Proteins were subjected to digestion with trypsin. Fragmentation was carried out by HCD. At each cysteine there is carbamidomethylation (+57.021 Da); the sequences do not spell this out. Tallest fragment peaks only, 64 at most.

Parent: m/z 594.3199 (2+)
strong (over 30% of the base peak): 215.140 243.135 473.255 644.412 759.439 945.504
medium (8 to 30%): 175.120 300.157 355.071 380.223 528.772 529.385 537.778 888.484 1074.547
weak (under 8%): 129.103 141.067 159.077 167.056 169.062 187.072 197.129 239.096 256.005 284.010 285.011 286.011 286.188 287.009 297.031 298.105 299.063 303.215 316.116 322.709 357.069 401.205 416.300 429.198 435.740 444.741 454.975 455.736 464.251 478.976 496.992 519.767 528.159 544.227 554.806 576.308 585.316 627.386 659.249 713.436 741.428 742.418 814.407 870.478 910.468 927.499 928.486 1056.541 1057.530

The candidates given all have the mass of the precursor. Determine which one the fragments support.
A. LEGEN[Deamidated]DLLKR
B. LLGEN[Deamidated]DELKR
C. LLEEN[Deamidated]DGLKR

A, sequence LEGEN[Deamidated]DLLKR. Totals of matched b and y ions: 19 for A, 5 for B and 5 for C.

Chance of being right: 99%
Identified fragments: 159.077 int(EG-CO), 169.062 int(EG-H2O), 175.120 y1, 187.072 int(EG), 215.140 a2, 243.135 b2, 286.188 y2-NH3, 298.105 int(EGE-H2O), 300.157 b3, 303.215 y2, 316.116 int(EGE), 322.709 y5 2+, 380.223 y6 2+, 401.205 a4, 416.300 y3, 429.198 b4, 435.740 y7-H2O 2+, 444.741 y7 2+, 464.251 y8-H2O 2+, 473.255 y8 2+, 528.772 y9-H2O 2+, 529.385 y4, 537.778 y9 2+, 544.227 b5, 585.316 precursor-H2O 2+, 627.386 y5-NH3, 644.412 y5, 659.249 b6, 741.428 y6-H2O, 742.418 y6-NH3, 759.439 y6, 870.478 y7-H2O, 888.484 y7, 927.499 y8-H2O, 928.486 y8-NH3, 945.504 y8, 1056.541 y9-H2O, 1057.530 y9-NH3, 1074.547 y9